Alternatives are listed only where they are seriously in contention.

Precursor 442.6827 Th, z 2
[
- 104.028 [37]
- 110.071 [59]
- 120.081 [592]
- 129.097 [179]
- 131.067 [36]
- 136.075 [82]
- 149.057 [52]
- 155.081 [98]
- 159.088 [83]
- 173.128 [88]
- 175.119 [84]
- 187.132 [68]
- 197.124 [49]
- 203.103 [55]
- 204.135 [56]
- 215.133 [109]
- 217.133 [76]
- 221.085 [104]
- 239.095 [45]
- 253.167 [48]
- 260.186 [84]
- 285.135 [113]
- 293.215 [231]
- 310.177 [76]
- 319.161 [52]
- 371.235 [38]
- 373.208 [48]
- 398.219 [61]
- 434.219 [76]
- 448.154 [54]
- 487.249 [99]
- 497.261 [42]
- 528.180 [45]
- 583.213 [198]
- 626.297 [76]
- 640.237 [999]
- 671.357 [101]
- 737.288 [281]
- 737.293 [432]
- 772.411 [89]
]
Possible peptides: {"FPGC[+45.9877]MAGR": 0.99}
Share of listed intensity explained: 46%
From protein: phosphoenolpyruvate carboxykinase (GTP) (A0A0C4FY41)
Order taken from the database: M5-G7
Marked peaks:
mz,ion
120.081,F immonium
155.081,internal PG
175.119,y1
217.133,a2
434.219,y4
583.213,y5
640.237,y6
737.288,y7

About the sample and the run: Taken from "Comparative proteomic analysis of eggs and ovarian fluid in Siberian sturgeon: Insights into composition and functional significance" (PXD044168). Sample origin: Acipenser baerii. Proteolytic enzyme: trypsin. Data were collected on Orbitrap Exploris 480.